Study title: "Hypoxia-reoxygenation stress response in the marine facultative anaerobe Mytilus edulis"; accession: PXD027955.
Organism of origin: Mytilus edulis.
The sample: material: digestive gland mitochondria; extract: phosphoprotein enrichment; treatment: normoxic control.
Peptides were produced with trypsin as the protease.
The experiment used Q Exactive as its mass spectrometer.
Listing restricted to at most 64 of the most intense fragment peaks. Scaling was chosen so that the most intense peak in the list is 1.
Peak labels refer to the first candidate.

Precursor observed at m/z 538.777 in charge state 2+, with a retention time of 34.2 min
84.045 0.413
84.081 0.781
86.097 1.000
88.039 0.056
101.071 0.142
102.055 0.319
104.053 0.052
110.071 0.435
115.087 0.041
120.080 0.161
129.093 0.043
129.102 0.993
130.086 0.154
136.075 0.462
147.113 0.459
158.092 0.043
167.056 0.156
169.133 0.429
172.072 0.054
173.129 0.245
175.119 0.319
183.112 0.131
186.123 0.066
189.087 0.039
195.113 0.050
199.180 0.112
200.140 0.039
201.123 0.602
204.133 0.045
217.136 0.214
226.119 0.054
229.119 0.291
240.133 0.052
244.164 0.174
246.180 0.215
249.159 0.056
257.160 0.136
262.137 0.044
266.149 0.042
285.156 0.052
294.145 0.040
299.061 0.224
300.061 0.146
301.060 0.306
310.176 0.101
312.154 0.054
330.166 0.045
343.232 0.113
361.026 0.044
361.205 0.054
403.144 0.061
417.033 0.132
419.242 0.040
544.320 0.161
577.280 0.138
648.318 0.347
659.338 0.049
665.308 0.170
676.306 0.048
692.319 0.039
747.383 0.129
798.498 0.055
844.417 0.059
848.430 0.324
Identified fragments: 147.113 (y1 +K); 246.180 (y2 +V); 361.205 (y3 +D); 577.280 (y5 +TD); 648.318 (y6 +A); 747.383 (y7 +V); 848.430 (y8 +T); 229.119 (b2 +VE); 330.166 (b3 +T); 129.102 (y1-H2O); 130.086 (y1-NH3); 312.154 (b3-H2O); 201.123 (a2); 403.144 (internal ATDD); 84.045 (imm(E-H2O)); 84.081 (imm(K-NH3)); 88.039 (imm(D)); 102.055 (imm(E))
Top hit: VETVATDDVK - 99%
Formula: C45H77N11O19
Theoretical neutral mass: 1075.5397 Da
Matched intensity: 45%
Backbone bonds with an ion: 7 of 9
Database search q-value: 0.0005
Order not fixed by the main ion series: V1-E2, T6-D7